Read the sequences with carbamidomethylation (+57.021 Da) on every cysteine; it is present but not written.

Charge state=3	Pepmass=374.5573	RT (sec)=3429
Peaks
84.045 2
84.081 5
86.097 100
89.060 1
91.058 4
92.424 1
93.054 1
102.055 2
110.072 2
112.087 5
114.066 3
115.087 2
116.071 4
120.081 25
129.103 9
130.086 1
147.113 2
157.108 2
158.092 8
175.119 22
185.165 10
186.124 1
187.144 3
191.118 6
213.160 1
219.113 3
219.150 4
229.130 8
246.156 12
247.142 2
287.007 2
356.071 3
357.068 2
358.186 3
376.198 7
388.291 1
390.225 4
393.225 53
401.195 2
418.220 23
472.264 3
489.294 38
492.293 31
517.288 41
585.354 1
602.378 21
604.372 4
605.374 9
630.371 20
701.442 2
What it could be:
* RFGGVLVFAR | 99%
Molecular formula: C53H84N16O11
Theoretical neutral mass: 1120.6505 Da
Precursor mass error: -0.4 ppm
Order taken from the database: R1-G4
Fragment ions: 175.119 (y1), 246.156 (y2), 393.225 (y3), 492.293 (y4), 605.374 (y5), 418.220 (b4), 517.288 (b5), 630.371 (b6), 157.108 (y1-H2O), 158.092 (y1-NH3), 229.130 (y2-NH3), 376.198 (y3-NH3), 401.195 (b4-NH3), 390.225 (a4), 489.294 (a5), 602.378 (a6), 185.165 (int. VL-CO), 191.118 (int. FA-CO), 213.160 (int. VL), 219.113 (int. FA), 219.150 (int. VF-CO), 247.142 (int. VF), 86.097 (imm(L/I)), 112.087 (imm(R-NH3)), 120.081 (imm(F))

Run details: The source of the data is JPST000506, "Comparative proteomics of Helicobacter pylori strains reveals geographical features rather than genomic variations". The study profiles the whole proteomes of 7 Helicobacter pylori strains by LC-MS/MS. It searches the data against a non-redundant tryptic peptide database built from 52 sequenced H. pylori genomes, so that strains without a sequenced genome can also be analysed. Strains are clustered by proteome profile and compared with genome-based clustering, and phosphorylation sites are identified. Recorded for this sample: organism: Helicobacter pylori. Proteins were cut into peptides with trypsin.